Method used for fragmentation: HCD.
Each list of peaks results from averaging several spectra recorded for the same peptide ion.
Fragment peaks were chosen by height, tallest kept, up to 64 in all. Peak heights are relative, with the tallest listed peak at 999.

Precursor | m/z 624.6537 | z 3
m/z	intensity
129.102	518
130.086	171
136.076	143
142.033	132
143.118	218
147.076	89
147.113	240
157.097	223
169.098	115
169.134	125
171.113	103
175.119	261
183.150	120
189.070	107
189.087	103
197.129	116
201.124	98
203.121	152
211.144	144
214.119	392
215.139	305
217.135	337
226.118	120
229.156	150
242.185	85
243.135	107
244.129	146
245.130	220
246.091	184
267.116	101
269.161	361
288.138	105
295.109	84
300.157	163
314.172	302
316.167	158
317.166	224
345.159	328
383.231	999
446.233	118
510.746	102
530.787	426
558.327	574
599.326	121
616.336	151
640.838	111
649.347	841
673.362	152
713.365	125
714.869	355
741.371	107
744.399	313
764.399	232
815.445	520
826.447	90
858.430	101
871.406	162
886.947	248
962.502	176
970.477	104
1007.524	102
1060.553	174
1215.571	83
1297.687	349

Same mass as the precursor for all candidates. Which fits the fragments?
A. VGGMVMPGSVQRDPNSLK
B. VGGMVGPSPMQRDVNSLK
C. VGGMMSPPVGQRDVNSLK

Answer: A

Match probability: 99%
Labelled peaks: y12++ (649.35), y5+ (558.33), a2+ (129.10), b3+ (214.12), y13++ (714.87), y12+ (1297.69), b4+ (345.16), y17++ (886.95), y1+ (147.11), y14++ (764.40), a4+ (317.17), b2+ (157.10), int GGM (246.09), y1-NH3+ (130.09), int GSV (244.13), int GSV-H2O (226.12), y12-NH3++ (640.84), int GMV (288.14), y16++ (858.43), y2-H2O+ (242.19)